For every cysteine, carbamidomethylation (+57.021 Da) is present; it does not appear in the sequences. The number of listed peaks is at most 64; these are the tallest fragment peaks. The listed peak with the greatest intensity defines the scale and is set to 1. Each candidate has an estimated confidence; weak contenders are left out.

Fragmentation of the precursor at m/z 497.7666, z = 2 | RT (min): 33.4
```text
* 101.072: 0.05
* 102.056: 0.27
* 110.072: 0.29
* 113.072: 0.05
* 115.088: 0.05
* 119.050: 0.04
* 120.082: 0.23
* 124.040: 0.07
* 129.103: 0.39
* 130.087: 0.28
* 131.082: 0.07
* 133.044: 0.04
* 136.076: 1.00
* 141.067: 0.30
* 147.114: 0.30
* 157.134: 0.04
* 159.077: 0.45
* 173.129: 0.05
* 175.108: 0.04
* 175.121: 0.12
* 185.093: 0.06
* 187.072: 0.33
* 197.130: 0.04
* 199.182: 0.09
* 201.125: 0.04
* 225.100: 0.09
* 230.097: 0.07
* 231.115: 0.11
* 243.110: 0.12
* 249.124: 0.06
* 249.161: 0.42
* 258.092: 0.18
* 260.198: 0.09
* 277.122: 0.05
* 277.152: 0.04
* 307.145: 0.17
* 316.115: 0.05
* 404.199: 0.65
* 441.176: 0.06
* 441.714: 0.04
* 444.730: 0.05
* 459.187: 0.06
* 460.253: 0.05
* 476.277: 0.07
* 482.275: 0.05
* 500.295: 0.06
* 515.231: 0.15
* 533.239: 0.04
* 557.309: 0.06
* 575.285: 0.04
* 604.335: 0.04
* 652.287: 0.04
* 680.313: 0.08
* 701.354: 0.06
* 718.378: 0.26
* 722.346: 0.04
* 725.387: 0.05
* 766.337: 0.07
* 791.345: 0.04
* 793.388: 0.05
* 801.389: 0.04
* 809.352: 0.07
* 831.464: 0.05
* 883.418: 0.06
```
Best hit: YINQSEIK
Assignment confidence: 0.99
Next best: -
Modified residues: none
Formula: C44H71N11O15
Monoisotopic mass: 993.5131 Da
Explained intensity: 39%
Source protein: Ubiquinone biosynthesis O-methyltransferase, mitochondrial (COQ3, O93995)
Protein positions: 272-279
Precursor neutral mass: 993.519 Da
Order not fixed by the main ion series: S5-E6
Interpreted peaks: 101.072 imm(Q); 102.056 imm(E); 129.103 y1-H2O; 130.087 y1-NH3; 136.076 imm(Y); 147.114 y1; 249.161 a2; 260.198 y2; 459.187 internal NQSE; 476.277 y4; 604.335 y5; 701.354 y6-NH3; 718.378 y6; 831.464 y7
Apparently also in the isolation window: GEEFEPCK (2+, m/z 498.21): 187.072 b2; 307.145 y2; 316.115 b3; 404.199 y3; 533.239 y4; 680.313 y5; 809.352 y6

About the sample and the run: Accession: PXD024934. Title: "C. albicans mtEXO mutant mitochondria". Sample organism: Candida albicans. Experimental condition: material: isolated mitochondria; extract: FASP trypsin digest. Peptides were produced with trypsin as the protease. Which instrument and fragmentation? LTQ Orbitrap Elite and HCD.